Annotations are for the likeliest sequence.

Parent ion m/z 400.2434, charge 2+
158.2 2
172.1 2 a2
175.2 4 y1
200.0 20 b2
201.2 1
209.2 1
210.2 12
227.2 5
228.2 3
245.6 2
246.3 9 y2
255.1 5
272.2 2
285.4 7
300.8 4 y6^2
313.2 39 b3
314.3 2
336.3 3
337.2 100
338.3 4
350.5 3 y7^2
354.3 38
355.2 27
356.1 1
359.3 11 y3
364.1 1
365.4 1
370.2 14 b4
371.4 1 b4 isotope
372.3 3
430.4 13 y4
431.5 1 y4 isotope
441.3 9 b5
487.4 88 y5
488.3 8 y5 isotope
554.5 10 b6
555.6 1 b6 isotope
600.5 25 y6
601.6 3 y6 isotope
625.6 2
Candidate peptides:
  (carb)-GVLGALAR - 0.90
Modified residues: carbamylation on the N-terminus; Calculated monoisotopic mass: 798.4712 Da; Mass error: +1.3 ppm; Intensity explained: 55%; Bonds covered: 7 of 7; Neutral mass: 798.472 Da

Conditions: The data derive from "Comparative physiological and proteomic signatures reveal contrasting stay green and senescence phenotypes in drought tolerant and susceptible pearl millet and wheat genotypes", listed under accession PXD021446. The study covers Triticum aestivum and [Pennisetum] glaucum subsp. monodii. The protein sample was treated with trypsin for digestion. Fragmentation: CID; instrument: LTQ Orbitrap Elite. Fragment m/z values are accurate only to about 0.5.